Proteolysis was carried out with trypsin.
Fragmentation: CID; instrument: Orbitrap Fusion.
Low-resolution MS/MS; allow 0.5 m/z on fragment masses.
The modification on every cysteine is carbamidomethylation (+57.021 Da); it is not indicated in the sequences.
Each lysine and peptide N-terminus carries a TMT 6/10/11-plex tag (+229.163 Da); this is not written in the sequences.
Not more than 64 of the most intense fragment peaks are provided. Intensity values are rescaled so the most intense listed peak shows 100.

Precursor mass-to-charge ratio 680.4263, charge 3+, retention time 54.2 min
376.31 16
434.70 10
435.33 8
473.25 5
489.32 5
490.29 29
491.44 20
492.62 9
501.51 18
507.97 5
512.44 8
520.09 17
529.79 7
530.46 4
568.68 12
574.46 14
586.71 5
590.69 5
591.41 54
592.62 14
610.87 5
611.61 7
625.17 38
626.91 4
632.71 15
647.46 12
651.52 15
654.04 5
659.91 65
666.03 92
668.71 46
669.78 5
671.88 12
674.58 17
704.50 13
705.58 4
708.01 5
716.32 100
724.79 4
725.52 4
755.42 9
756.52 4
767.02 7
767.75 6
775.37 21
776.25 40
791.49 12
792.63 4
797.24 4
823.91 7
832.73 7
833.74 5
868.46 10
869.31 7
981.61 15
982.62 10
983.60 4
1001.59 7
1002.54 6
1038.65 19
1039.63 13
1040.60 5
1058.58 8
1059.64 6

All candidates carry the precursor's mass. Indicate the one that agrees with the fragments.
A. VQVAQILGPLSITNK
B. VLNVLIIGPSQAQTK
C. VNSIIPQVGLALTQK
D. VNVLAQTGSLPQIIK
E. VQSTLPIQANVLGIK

(A)
How many b and y ions does each candidate match? 15 for A, 1 for B, 7 for C, 2 for D and 4 for E.

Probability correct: 0.99
Identified fragments: 376.31 (y1); 490.29 (y2); 591.41 (y3); 704.50 (y4); 791.49 (y5); 1001.59 (y7); 501.51 (y7^2+); 1058.58 (y8); 529.79 (y8^2+); 755.42 (b5); 868.46 (b6); 981.61 (b7); 1038.65 (b8); 520.09 (b8^2+); 568.68 (b9^2+); 625.17 (b10^2+); 668.71 (b11^2+); 775.37 (b13^2+); 473.25 (y2-NH3); 674.58 (prec-H2O^3+); 705.58 (y4 iso1); 756.52 (b5 iso1); 792.63 (y5 iso1); 869.31 (b6 iso1); 982.62 (b7 iso1); 1002.54 (y7 iso1); 1039.63 (b8 iso1); 1059.64 (y8 iso1)